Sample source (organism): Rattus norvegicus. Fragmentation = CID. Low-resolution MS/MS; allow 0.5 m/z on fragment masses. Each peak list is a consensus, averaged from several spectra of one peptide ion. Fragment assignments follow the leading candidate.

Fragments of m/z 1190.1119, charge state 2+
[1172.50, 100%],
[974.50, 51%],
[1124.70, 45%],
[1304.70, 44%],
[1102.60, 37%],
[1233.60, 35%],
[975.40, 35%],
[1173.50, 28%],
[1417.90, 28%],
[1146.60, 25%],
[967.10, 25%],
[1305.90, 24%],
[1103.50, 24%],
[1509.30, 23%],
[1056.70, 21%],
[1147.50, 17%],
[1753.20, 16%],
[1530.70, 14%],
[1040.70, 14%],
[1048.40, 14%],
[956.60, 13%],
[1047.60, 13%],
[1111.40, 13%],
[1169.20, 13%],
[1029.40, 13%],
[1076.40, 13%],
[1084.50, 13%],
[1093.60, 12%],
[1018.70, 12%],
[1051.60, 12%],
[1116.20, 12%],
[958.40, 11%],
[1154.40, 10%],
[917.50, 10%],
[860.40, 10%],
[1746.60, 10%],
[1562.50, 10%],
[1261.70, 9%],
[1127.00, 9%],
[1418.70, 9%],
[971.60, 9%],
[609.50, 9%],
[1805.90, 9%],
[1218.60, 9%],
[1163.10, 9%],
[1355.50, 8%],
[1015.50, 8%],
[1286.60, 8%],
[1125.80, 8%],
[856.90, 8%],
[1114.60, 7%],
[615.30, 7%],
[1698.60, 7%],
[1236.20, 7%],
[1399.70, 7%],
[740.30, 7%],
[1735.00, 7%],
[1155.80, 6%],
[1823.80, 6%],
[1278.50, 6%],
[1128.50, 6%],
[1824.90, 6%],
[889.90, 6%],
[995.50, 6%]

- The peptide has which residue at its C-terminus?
  L/I (leucine or isoleucine).

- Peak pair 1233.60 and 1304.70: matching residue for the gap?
  The peaks are 71.10 apart, matching alanine (A) with residue mass 71.04.

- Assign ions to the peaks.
  m/z 974.50: y9
m/z 1102.60: y10
m/z 1233.60: y11
m/z 1304.70: y12
m/z 1417.90: y13
m/z 967.10: y17^2
m/z 1040.70: y18^2
m/z 1146.60: b10
m/z 1124.70: b20^2
m/z 860.40: y8-NH3
m/z 956.60: y9-H2O
m/z 1286.60: y12-H2O
m/z 1399.70: y13-H2O
m/z 615.30: b5-H2O
m/z 1128.50: b10-H2O
m/z 1735.00: b15-H2O
m/z 1805.90: b16-H2O
m/z 1047.60: a9
m/z 975.40: y9+i
m/z 1103.50: y10+i
m/z 1147.50: b10+i

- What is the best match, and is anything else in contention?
    EVAFWSELLAMKPLHAGHTEL (prob. 98%)

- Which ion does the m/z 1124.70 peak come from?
  The m/z 1124.70 peak is b20^2, meaning the first 20 residues (EVAFWSELLAMKPLHAGHTE), charge 2+.

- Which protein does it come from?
  Carboxylesterase 1E (Ces1e, Q63108), residues 541 to 561.

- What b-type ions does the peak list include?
  b10 and b20.

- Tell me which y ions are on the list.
  y9, y10, y11, y12, y13, y17 and y18.